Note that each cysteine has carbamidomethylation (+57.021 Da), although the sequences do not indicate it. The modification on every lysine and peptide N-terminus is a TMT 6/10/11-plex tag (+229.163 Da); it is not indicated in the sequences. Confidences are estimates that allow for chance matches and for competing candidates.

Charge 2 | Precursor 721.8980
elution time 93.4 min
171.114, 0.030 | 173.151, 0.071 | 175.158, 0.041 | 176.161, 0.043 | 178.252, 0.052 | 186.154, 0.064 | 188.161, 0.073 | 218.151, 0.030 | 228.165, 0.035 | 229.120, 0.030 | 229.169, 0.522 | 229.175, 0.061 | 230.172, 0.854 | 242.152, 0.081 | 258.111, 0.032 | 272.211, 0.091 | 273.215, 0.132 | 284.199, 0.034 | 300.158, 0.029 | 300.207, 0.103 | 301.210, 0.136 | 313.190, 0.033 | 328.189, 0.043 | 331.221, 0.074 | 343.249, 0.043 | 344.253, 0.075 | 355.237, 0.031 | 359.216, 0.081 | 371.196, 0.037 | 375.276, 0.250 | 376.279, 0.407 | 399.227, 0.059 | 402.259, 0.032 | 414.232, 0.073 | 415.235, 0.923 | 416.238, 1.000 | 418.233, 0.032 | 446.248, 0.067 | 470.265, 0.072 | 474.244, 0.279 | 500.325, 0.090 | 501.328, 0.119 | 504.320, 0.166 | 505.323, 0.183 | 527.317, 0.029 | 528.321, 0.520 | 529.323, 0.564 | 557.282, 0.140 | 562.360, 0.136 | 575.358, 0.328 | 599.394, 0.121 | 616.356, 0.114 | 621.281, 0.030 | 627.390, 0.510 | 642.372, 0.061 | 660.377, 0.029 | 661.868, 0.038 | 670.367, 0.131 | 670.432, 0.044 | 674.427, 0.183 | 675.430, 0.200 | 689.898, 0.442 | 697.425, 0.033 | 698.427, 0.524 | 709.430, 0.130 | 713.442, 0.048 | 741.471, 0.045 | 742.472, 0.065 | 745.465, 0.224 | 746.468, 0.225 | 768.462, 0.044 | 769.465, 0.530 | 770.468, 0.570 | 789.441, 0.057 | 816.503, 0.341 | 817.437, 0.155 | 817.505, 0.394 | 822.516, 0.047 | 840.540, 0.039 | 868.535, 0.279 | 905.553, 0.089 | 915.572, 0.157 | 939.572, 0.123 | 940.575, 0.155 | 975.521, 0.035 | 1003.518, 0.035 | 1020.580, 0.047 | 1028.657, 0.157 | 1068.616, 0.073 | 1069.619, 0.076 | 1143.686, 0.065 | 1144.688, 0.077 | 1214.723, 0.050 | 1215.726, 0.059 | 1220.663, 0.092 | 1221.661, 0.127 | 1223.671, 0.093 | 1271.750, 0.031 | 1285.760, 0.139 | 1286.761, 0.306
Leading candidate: EDM(+15.99)IFWK
Match confidence: probable
Elemental formula: C62[13C]8H105N11[15N]2O17S
Calculated monoisotopic mass: 1441.7681 Da
Precursor mass error: +9.2 ppm
Share of listed intensity explained: 20%
Bond coverage: 6 of 6
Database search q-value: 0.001
Source protein: YdjI (Dhaf_3078, B8G040)
Organism: Desulfitobacterium hafniense
Ions assigned: 376.28 y1, 562.36 y2, 709.43 y3, 822.52 y4, 359.22 b1, 474.24 b2, 621.28 b3, 905.55 y5-CH4SO, 1020.58 y6-CH4SO, 557.28 b3-CH4SO, 670.37 b4-CH4SO, 817.44 b5-CH4SO, 1003.52 b6-CH4SO, 331.22 a1, 446.25 a2, 689.90 prec-CH4SO^2+, 230.17 cleaved tag

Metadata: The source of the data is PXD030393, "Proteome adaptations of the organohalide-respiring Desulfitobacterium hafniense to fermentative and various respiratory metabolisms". The material is from Desulfitobacterium hafniense DCB-2. Recorded for this sample: strain: DCB-2; material: cells; extract: OFF-Gel peptide fraction; fraction: 01. Proteins were subjected to digestion with trypsin. Recorded with HCD fragmentation (instrument: Orbitrap Fusion Lumos).